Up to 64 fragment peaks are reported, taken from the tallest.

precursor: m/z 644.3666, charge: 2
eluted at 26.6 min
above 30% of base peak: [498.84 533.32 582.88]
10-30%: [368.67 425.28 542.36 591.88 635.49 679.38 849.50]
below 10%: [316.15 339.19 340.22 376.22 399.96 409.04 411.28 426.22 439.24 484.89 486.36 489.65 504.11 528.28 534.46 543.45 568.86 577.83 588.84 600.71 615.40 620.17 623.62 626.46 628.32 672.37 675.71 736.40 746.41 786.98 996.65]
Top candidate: (tmt)-VNVHGIFSVS
Match probability: 0.99
Molecular formula: C56[13C]4H95N14[15N]O16; Theoretical neutral mass: 1286.7186 Da; Precursor mass error: +0.1 ppm; Explained intensity: 82%; Backbone bonds with an ion: 6 of 9; From protein: Heat shock 70 kDa protein 4 (HSPA4, P34932); Protein's organism: Homo sapiens; Neutral mass: 1286.719 Da; Cleavage: one end was not made by the enzyme
Peak assignments:
- b9-H2O++, 582.88
- b8-H2O++, 533.32
- b7++, 498.84
- b3, 542.36
- b2-H2O, 425.28
- b6, 849.50
- b5++, 368.67
- b4, 679.38
- b9++, 591.88
- p-H2O++, 635.49
- y4, 439.24
- b3 M+1, 543.45
- b5, 736.40

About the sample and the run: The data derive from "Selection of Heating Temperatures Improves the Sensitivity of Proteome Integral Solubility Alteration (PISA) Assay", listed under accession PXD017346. Origin (species): Homo sapiens. The study evaluates how the choice of heating temperatures affects the sensitivity of the proteome integral solubility alteration (PISA) thermal shift assay. Human cell line lysate was treated with a ligand (here 10 mM NAD) or control, heated at selected temperatures (52 and 54 °C), and the soluble fractions were compared by TMT-based quantitative proteomics. The sample: material: cell line lysate. The peptides come from proteins digested with trypsin. These are CID spectra acquired on Orbitrap Fusion. Low-resolution MS/MS; allow 0.5 m/z on fragment masses.